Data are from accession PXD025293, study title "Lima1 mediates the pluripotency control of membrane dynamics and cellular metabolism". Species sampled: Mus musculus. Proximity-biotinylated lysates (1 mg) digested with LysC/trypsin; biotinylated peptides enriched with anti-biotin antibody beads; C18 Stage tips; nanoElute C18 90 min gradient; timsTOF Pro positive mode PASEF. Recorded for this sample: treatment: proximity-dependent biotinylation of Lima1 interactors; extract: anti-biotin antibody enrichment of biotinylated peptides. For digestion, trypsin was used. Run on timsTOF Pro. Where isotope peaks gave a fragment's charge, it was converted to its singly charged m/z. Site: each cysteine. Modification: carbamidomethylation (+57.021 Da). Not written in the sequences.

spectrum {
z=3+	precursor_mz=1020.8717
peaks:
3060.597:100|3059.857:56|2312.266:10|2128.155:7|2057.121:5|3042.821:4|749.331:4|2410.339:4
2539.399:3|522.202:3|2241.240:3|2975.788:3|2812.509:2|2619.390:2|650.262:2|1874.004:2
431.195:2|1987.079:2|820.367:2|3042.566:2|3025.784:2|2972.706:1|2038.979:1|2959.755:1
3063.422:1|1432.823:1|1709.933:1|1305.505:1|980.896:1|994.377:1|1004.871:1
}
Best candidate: TM[Oxidation]CLQVAIAALYYNPHLLLNTLENLR [0.90]
Formula: C137H222N36O39S2 | Monoisotopic mass: 3059.5936 Da | Error: -0.1 ppm | Intensity explained: 62% | Protein match: Importin-7 (Ipo7, Q9EPL8) | Organism: Mus musculus | Measured neutral mass: 3059.593 Da
Fragment assignments: 522.20 -> b_4, 650.26 -> b_5, 749.33 -> b_6, 820.37 -> b_7, 1432.82 -> y_12, 1709.93 -> y_14, 2057.12 -> y_17, 2128.16 -> y_18, 2241.24 -> y_19, 2312.27 -> y_20, 2539.40 -> y_22, 2812.51 -> y_24, 3060.60 -> precursor